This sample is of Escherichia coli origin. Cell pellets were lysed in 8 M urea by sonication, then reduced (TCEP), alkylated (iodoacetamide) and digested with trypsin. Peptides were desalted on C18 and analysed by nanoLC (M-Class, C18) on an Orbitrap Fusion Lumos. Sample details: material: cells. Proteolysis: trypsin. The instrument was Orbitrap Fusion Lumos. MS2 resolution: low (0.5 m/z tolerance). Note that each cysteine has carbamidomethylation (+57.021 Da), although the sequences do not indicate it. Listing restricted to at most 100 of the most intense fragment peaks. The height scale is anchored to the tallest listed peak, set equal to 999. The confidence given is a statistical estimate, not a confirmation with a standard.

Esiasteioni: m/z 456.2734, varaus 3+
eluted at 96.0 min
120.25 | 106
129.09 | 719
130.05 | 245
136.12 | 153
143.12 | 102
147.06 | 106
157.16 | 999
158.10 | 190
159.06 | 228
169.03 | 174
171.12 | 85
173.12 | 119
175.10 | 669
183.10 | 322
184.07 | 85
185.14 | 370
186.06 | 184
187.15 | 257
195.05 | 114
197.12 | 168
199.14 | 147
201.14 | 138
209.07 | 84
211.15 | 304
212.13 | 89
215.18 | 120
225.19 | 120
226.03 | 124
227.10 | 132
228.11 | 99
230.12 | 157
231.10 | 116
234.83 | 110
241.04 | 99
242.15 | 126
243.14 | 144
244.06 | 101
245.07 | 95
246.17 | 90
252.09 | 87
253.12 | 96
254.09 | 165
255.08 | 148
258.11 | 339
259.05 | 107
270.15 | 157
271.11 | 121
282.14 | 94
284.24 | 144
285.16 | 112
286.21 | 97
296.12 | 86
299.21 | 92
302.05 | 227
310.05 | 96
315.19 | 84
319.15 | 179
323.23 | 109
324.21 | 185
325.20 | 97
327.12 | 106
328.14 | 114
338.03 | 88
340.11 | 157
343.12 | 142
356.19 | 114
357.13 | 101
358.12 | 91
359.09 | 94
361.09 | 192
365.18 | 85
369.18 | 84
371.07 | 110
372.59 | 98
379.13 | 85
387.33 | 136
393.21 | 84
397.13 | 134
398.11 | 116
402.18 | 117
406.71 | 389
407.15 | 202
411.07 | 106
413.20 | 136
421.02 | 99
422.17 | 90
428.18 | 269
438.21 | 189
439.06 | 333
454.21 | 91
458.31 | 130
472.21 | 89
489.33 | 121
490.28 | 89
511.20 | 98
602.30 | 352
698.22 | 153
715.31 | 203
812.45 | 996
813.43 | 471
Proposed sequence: ALAGELPLLKGER, probability 0.99
Modified residues: none | Precursor mass error: +0.3 ppm | Cleavages seen: 6 of 12 | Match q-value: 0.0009 | Protein: ABC transporter ATP-binding protein ModF (modF, P31060) | Protein positions: 48-60 | Neutral mass: 1365.798 Da | Order not shown by the fragments: A1-L2, A3-L6, L9-K10, G11-E12
Fragment matches:
- 157.16: a2 or y1-H2O
- 812.45: y7
- 175.10: y1
- 813.43: y7 isotope
- 406.71: y7²⁺
- 185.14: b2
- 602.30: y5
- 715.31: y6
- 361.09: y3
- 343.12: y3-H2O
- 472.21: y4-NH3